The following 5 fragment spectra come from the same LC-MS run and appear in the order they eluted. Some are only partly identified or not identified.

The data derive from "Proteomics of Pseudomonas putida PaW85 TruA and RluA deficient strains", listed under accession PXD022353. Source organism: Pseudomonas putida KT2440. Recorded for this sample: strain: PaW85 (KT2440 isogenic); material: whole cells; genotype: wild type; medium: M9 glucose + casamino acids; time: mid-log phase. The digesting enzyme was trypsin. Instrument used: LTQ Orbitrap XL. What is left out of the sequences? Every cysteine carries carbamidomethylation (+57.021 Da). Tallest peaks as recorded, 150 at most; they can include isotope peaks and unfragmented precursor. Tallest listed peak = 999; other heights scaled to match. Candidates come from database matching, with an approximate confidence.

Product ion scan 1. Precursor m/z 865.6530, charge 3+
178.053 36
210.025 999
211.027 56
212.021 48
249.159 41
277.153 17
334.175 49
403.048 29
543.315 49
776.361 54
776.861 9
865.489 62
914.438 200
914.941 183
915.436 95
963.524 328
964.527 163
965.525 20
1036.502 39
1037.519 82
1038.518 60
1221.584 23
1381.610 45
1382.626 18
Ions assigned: none
Best hit: no reliable match

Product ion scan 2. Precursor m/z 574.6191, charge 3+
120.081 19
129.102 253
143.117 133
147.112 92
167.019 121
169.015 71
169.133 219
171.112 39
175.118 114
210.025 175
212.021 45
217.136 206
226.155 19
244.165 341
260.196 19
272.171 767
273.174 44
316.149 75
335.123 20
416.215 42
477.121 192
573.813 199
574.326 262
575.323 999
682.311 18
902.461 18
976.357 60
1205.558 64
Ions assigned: none
Best hit: unassigned

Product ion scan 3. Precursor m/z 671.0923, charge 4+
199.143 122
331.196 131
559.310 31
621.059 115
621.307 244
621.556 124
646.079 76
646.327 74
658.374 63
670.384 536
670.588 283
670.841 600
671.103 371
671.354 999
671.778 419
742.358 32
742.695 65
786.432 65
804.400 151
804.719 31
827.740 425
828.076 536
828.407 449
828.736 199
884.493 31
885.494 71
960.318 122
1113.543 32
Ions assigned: none
Best hit: unidentified

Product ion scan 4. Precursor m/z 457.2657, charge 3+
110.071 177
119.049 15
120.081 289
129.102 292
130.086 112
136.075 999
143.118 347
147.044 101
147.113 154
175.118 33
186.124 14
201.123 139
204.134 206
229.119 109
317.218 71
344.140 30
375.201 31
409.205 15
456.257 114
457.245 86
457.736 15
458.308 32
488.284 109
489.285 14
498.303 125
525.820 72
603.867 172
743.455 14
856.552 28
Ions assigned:
* 147.113 = y1
* 204.134 = y2
* 317.218 = y3
* 856.552 = y8
* 525.820 = y10 2+
* 603.867 = y12 2+
* 129.102 = y1-H2O
* 130.086 = y1-NH3
* 186.124 = y2-H2O
* 110.071 = imm. H
* 136.075 = imm. Y
Best hit: YGVGHLVDVLLGK
How sure: 0.95
Elemental formula: C64H104N16O17 | Monoisotopic mass: 1368.7765 Da | Precursor mass error: -0.9 ppm

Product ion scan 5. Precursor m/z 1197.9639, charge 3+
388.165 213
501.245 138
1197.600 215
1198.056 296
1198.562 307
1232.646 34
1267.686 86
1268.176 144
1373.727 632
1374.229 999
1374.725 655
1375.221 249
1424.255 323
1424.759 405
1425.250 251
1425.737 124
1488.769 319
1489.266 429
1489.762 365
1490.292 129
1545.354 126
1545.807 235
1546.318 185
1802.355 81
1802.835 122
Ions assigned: none
Best hit: none found